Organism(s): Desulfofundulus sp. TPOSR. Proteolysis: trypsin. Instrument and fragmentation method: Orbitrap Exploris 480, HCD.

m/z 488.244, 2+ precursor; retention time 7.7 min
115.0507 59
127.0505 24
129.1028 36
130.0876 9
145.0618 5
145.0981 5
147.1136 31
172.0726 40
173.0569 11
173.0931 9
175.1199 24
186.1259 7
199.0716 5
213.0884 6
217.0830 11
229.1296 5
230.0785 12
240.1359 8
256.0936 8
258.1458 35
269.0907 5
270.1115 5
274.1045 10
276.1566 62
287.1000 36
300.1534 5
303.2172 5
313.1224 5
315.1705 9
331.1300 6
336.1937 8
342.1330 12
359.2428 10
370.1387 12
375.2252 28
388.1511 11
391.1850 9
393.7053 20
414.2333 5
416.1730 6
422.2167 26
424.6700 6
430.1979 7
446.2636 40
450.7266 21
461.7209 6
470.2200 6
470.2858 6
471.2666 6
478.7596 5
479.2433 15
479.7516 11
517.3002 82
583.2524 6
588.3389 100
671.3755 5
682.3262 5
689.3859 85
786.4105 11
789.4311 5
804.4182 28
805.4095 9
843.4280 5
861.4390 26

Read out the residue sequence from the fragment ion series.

The precursor's neutral mass is 974.473 Da, given m/z 488.244 and charge 2+.

Reading the y ions from the C-terminus, with water plus a proton (19.018) as the start:
y1 147.1136: +128.0958 = K
y2 276.1566: +129.0430 = E
y3 375.2252: +99.0686 = V
y4 446.2636: +71.0384 = A
y5 517.3002: +71.0366 = A
y6 588.3389: +71.0387 = A
y7 689.3859: +101.0470 = T
y8 804.4182: +115.0323 = D
y9 861.4390: +57.0208 = G
From: last y ion; to: whole peptide (MH+); difference: 114.04 = perhaps N, or G + G

b series, N-terminal end first, starting from the mass of a proton (1.007):
b? 115.0507: +114.0434 = perhaps N, or G + G
b? 172.0726: +57.0219 = G
b? 287.1000: +115.0274 = D
b? 388.1511: +101.0511 = T

From these steps alone: {114.0434}GDTAAAVEK.

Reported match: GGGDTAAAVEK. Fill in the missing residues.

Gap 114.0434 -> GG (114.043)
Calculated mass 974.467 Da; observed 974.473 Da.

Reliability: 99%
What each peak is: 115.0507 -> b2 | 129.1028 -> y1-H2O | 130.0876 -> y1-NH3 | 145.0618 -> int(GD-CO) | 145.0981 -> int(TA-CO) | 147.1136 -> y1 | 172.0726 -> b3 | 173.0569 -> int(GD) | 173.0931 -> int(TA) | 199.0716 -> int(DT-H2O) | 217.0830 -> int(DT) | 230.0785 -> int(GGD) | 256.0936 -> int(GDT-H2O) | 258.1458 -> y2-H2O | 269.0907 -> b4-H2O | 274.1045 -> int(GDT) | 276.1566 -> y2 | 287.1000 -> b4 | 315.1705 -> int(TAAA) | 336.1937 -> y7-H2O²⁺ | 370.1387 -> b5-H2O | 375.2252 -> y3 | 388.1511 -> b5 | 393.7053 -> y8-H2O²⁺ | 422.2167 -> y9-H2O²⁺ | 446.2636 -> y4 | 450.7266 -> y10-H2O²⁺ | 517.3002 -> y5 | 583.2524 -> b8-H2O | 588.3389 -> y6 | 671.3755 -> y7-H2O | 689.3859 -> y7 | 786.4105 -> y8-H2O | 804.4182 -> y8 | 843.4280 -> y9-H2O | 861.4390 -> y9